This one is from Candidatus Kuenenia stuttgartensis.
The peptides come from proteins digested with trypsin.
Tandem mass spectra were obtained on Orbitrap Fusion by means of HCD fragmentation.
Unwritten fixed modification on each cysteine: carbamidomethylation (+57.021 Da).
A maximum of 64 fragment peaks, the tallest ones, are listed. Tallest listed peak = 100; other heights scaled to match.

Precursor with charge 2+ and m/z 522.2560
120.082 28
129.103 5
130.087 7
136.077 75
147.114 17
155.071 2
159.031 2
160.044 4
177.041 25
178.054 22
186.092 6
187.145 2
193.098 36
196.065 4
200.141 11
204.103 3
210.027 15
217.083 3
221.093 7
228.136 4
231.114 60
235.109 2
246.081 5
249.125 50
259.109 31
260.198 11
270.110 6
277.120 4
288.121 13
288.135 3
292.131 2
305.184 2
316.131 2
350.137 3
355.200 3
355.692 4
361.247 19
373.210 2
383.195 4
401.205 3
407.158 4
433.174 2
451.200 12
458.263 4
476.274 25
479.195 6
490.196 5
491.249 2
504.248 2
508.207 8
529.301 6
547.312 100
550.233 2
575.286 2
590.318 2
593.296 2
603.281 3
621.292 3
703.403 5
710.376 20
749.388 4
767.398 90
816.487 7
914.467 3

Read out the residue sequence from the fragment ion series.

Given a precursor m/z of 522.2560 and a charge of 2+, the neutral mass equals 1042.497 Da.

y series, C-terminal end first, starting from the mass of water plus a proton (19.018):
y1 147.114: +128.096 = K
y2 260.198: +113.084 = L/I
y3 361.247: +101.049 = T
y4 476.274: +115.027 = D
y5 547.312: +71.038 = A
y6 710.376: +163.064 = Y
y7 767.398: +57.022 = G
y8 914.467: +147.069 = F
Last y -> MH+ (whole peptide): 129.04 = E

Result: EFGYADTIK, 1042.497 Da (calculated). Telling L from I takes more than these masses.

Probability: 99%
Interpreted peaks:
y1+	147.114
y2+	260.198
y3+	361.247
y4+	476.274
y5+	547.312
y6+	710.376
y6++	355.692
y7+	767.398
y8+	914.467
b2+	277.120
y1-H2O+	129.103
y1-NH3+	130.087
y4-H2O+	458.263
y5-H2O+	529.301
y7-H2O+	749.388
b2-H2O+	259.109
b3-H2O+	316.131
b4-H2O+	479.195
b5-H2O+	550.233
a2+	249.125
int GY-CO	193.098
int DT	217.083
int GY	221.093
int YA	235.109
int ADT-H2O	270.110
int ADT	288.121
int GYA	292.131
int YAD	350.137
int ADTI	401.205
int GYAD	407.158
immonium F	120.082
immonium Y	136.077